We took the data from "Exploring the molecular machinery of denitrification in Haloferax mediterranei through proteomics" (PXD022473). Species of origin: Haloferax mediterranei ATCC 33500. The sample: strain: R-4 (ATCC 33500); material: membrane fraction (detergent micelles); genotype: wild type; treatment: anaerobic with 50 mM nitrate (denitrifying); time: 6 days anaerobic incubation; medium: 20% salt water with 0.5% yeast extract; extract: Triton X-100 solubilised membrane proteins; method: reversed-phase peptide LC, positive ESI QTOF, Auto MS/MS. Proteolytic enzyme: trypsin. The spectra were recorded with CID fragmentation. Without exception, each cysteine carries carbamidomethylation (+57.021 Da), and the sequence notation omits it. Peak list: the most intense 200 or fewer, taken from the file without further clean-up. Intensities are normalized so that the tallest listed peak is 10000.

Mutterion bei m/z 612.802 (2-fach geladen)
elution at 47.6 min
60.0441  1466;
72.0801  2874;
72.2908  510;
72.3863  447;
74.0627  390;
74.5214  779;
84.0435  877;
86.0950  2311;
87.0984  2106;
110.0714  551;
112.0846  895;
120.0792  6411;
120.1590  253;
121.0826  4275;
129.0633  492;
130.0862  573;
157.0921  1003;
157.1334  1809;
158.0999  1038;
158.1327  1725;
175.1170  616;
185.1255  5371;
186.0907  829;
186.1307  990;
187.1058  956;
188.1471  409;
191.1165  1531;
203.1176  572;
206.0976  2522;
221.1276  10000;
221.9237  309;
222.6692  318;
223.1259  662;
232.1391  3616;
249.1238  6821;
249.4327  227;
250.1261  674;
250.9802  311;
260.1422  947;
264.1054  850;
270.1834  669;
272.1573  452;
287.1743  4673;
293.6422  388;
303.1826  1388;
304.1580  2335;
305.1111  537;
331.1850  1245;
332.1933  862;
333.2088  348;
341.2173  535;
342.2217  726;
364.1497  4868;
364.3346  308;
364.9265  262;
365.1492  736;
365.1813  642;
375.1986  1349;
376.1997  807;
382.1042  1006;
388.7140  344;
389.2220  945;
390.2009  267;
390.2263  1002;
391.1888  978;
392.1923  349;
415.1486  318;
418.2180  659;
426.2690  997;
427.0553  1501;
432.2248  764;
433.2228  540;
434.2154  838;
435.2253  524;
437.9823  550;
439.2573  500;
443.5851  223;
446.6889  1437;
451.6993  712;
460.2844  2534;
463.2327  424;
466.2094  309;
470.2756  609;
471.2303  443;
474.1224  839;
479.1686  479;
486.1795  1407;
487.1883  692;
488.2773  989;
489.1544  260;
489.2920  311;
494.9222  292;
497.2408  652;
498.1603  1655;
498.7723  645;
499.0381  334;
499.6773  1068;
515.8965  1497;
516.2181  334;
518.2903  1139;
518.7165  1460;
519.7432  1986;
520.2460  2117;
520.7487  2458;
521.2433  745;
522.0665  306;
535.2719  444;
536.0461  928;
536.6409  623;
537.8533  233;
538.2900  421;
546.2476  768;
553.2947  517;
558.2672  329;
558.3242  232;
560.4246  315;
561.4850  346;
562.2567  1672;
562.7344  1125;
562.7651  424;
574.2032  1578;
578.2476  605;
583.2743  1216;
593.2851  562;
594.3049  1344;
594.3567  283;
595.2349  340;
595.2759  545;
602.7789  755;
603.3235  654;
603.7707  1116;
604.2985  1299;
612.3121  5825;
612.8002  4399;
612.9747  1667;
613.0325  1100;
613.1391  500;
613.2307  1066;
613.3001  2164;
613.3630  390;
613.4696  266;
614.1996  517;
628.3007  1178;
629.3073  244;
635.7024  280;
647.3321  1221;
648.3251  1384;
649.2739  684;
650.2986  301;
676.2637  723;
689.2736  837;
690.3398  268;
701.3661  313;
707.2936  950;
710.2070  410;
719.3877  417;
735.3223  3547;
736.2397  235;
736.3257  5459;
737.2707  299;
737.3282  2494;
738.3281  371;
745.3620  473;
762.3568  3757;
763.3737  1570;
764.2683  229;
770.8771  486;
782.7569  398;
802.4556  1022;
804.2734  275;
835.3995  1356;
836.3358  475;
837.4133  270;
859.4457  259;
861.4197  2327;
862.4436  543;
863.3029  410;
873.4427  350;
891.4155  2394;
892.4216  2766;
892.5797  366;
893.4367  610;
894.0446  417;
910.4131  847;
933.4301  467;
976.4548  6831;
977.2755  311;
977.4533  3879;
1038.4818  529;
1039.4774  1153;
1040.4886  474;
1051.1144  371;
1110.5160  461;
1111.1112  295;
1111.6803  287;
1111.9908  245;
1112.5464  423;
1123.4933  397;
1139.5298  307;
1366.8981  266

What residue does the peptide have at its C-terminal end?
That is arginine (R).

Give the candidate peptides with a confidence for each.
TFDVDEETIR
Estimated confidence: 90%

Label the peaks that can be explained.
y1 +R = 175.1170 | y4 +ETI = 518.2903 | y5 +E = 647.3321 | y6 +D = 762.3568 | y7 +V = 861.4197 | y8 +D = 976.4548 | y9^2 +F = 562.2567 | b2 +TF = 249.1238 | b3 +D = 364.1497 | b5 +VD = 578.2476 | b6 +E = 707.2936 | b7 +E = 836.3358 | b6-18 = 689.2736 | a2 = 221.1276 | precursor-18^2 = 603.7707 | immonium V = 72.0801 | immonium E-18 = 84.0435 | immonium L/I = 86.0950 | immonium R-17 = 112.0846 | immonium F = 120.0792 | b2 iso1 = 250.1261 | b3 iso1 = 365.1492 | y8 iso1 = 977.4533
Likely also present: LAFGVSDTEAGR [z=2] - b2 = 185.1255 | y2 = 232.1391 | b3 = 332.1933 | b7 = 690.3398 | y7 = 735.3223 | y9 = 891.4155 | y10 = 1038.4818